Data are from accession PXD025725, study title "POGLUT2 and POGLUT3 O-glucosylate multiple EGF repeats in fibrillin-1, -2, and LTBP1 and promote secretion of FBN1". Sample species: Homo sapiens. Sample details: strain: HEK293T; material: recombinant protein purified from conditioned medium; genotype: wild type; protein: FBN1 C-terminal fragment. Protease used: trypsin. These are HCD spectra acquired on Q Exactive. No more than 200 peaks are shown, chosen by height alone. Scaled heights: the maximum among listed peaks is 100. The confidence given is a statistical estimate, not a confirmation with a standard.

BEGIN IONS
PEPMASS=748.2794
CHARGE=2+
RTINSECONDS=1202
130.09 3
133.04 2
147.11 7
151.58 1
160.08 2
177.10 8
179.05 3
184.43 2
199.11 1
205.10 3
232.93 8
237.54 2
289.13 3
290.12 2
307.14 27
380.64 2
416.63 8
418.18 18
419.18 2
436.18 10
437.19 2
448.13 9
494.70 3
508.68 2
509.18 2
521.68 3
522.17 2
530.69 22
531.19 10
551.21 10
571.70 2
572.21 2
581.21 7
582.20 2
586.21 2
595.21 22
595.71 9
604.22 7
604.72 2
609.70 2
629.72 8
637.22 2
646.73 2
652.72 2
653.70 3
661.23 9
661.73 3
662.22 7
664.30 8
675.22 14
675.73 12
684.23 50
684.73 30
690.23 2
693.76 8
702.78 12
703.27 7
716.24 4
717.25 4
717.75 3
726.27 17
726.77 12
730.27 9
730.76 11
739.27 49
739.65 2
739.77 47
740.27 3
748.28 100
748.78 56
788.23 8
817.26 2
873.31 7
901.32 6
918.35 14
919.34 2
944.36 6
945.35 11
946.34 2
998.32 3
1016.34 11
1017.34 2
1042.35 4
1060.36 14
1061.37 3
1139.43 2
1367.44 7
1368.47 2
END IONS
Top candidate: GFMTNGADIDEC[+57.0215]K with a calcium ion in place of two protons (+37.947 Da); the site is not settled (confidence 90%)
Protein: Fibrillin-1 (FBN1, P35555); Organism: Homo sapiens; Neutral mass: 1494.544 Da
Fragment assignments: 130.09 = y1-NH3; 133.04 = imm(C(cam)); 147.11 = y1; 177.10 = a2; 205.10 = b2; 289.13 = y2-H2O; 290.12 = y2-NH3; 307.14 = y2; 418.18 = y3-H2O; 419.18 = y3-H2O isotope; 436.18 = y3; 437.19 = y3 isotope; 521.68 = y9-NH3 2+; 551.21 = y4; 637.22 = y11-H2O 2+; 664.30 = y5; 739.27 = p-H2O 2+; 739.77 = p-H2O 2+ isotope; 740.27 = p-H2O 2+ 2nd isotope; 748.28 = p 2+; 748.78 = p 2+ isotope; 817.26 = y6; 945.35 = b9; 1042.35 = b10-H2O; 1060.36 = b10